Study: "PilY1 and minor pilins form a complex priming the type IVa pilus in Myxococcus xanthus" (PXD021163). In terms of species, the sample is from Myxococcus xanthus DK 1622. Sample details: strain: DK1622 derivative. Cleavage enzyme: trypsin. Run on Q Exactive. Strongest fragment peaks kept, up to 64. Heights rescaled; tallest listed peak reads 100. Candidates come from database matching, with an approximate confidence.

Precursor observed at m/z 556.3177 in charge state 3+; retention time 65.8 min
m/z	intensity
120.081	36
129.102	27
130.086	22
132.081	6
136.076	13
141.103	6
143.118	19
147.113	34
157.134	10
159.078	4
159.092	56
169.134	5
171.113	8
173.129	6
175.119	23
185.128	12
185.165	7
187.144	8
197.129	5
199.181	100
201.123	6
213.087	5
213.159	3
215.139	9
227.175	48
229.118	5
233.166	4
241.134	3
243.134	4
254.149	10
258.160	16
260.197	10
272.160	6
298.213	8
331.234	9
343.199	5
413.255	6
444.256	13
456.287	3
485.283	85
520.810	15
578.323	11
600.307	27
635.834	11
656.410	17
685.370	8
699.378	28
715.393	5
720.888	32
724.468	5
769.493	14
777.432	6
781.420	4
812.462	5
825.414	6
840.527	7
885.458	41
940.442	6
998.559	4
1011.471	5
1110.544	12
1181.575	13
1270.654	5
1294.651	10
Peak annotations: 129.102: y1-H2O, 130.086: y1-NH3, 147.113: y1, 199.181: a2, 227.175: b2, 260.197: y2, 298.213: b3, 331.234: y3, 456.287: y8^2, 520.810: y9^2, 578.323: y10^2, 635.834: y11^2, 685.370: y12^2, 720.888: y13^2, 777.432: y14^2, 1270.654: y11
Hits:
#1 LLAVDDERPVLDAIK - 99%
Modified residues: none
Formula: C74H127N19O24
Bond coverage: 10 of 14
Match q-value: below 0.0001
Likely co-fragmented peptide: ILWVDPVNR (2+, m/z 556.32): 175.119: y1, 413.255: b3, 485.283: y4, 600.307: y5, 699.378: y6, 885.458: y7